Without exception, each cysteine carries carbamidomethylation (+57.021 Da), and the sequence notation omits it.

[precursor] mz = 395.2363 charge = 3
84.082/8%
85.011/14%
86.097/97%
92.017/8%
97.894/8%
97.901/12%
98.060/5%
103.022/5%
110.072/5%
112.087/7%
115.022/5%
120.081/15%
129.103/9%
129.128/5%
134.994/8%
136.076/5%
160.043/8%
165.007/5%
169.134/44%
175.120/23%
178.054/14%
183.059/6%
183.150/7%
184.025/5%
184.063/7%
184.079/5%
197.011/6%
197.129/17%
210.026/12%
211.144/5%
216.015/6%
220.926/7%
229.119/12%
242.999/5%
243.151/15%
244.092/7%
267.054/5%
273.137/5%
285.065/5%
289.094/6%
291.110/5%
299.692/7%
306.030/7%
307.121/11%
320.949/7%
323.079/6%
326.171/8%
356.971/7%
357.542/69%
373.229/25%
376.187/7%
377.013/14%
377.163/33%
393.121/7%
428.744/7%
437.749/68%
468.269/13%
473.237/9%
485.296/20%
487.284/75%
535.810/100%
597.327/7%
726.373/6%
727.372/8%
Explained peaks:
immonium L/I 86.097
immonium R-17 112.087
immonium F 120.081
int(PV-28) 169.134
y1 175.120
a2 183.150
int(PV) 197.129
b2 211.144
int(VE) 229.119
y4^2+ 243.151
y5^2+ 299.692
int(PVE) 326.171
y9^3+ 357.542
y6^2+ 373.229
int(VEF) 376.187
y7-18^2+ 428.744
y7^2+ 437.749
y4-17 468.269
int(PVEF) 473.237
y4 485.296
y8^2+ 487.284
y9^2+ 535.810
Peptide: IPVEFLPGRR
Confidence in the match: 99%
Other candidates: none in contention
Modified residues: none | Molecular formula: C55H90N16O13 | Precursor error: -0.2 ppm | Measured neutral mass: 1182.687 Da | Order taken from the database: P7-R9

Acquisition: Sample: Arabidopsis thaliana. The sample was digested using trypsin. Which instrument? Q Exactive.